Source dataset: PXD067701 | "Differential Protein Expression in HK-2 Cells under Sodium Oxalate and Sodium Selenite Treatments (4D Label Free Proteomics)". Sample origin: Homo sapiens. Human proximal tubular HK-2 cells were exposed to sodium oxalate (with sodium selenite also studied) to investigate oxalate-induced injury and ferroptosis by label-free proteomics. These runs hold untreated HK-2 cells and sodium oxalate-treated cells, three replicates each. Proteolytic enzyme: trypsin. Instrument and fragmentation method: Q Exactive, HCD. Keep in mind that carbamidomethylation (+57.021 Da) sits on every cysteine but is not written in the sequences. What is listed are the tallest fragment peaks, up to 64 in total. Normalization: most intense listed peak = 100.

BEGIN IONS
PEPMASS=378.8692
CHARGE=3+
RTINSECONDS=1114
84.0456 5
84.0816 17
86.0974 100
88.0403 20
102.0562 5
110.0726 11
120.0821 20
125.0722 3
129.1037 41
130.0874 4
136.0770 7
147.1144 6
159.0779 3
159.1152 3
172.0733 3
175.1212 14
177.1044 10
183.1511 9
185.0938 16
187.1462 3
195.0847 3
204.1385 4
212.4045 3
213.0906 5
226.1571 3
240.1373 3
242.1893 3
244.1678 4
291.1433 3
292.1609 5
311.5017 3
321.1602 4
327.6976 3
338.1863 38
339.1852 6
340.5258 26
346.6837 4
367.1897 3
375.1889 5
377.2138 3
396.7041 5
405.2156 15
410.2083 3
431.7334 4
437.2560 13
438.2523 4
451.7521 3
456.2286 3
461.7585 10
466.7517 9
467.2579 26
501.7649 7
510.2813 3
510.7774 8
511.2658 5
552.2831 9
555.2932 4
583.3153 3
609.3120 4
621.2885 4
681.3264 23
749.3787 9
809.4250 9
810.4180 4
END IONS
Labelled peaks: y(1) = 175.1212; y(2) = 338.1863; y(3) = 437.2560; y(4) = 552.2831; y(5) = 681.3264; y(6) = 809.4250; y(6)(2+) = 405.2156; y(7)(2+) = 461.7585; y(8)(2+) = 510.2813; y(8)(3+) = 340.5258; b(2) = 213.0906; b(5) = 583.3153; b(5)(2+) = 292.1609; y(2)-17 = 321.1602; y(6)-17(2+) = 396.7041; a(1) = 88.0403; a(2) = 185.0938; internal IK = 242.1893; Imm-E-18 = 84.0456; Imm-K-17 = 84.0816; Imm-L/I = 86.0974; Imm-E = 102.0562; Imm-Y = 136.0770
Proposed peptide: DPIKEDVYR
Confidence: 0.99
Competing matches: none
Modified residues: none; Theoretical neutral mass: 1133.5717 Da; Error: +12.4 ppm; Intensity explained: 58%; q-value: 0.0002; Measured neutral mass: 1133.586 Da; Specificity: one end was not made by the enzyme; Residues the ladder does not order: none